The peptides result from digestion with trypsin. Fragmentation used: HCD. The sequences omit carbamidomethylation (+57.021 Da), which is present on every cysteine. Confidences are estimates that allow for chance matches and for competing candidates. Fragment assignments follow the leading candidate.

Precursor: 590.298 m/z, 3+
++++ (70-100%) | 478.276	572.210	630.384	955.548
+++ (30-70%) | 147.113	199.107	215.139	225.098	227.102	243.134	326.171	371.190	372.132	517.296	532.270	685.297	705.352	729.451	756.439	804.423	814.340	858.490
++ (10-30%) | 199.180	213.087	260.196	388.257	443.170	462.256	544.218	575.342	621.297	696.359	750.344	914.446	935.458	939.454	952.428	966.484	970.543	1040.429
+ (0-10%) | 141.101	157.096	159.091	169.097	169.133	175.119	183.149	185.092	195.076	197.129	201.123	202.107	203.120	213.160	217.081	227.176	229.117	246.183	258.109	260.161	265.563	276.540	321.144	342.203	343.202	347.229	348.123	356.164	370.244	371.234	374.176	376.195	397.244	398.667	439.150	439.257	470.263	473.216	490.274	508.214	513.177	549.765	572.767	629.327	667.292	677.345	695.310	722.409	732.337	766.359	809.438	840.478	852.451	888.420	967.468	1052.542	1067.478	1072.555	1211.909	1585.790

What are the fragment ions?
147.113 (y1 +K), 260.196 (y2 +I), 388.257 (y3 +Q), 517.296 (y4 +E), 630.384 (y5 +L), 729.451 (y6 +V), 858.490 (y7 +E), 955.548 (y8 +P), 478.276 (y8 2+), 225.098 (b2 +SH), 372.132 (b3 +M(ox)), 443.170 (b4 +A), 572.210 (b5 +E), 685.297 (b6 +L), 814.340 (b7 +E), 1040.429 (b9 +PE), 370.244 (y3-H2O), 371.234 (y3-NH3), 840.478 (y7-H2O), 213.087 (b4-H2O 2+), 508.214 (b5-CH4SO), 621.297 (b6-CH4SO), 667.292 (b6-H2O), 750.344 (b7-CH4SO), 398.667 (b7-H2O 2+), 544.218 (a5), 199.107 (internal EP-CO), 201.123 (internal EV-CO), 213.160 (internal VL), 215.139 (internal EL-CO), 227.102 (internal EP), 229.117 (internal EV), 243.134 (internal EL), 258.109 (internal EQ), 326.171 (internal PEV), 342.203 (internal EVL), 348.123 (internal M(ox)AE), 371.190 (internal LEQ), 439.257 (internal PEVL), 470.263 (internal VLEQ), 696.359 (internal PEVLEQ)

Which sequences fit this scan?
SHM(ox)AELEPEVLEQIK
Conf.: confident, 99%
Alternative assignments: none

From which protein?
Translation initiation factor IF-2 (infB, Q6MMS6, Bdellovibrio bacteriovorus), residues 33 to 47.

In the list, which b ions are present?
b2, b3, b4, b5, b6, b7 and b9.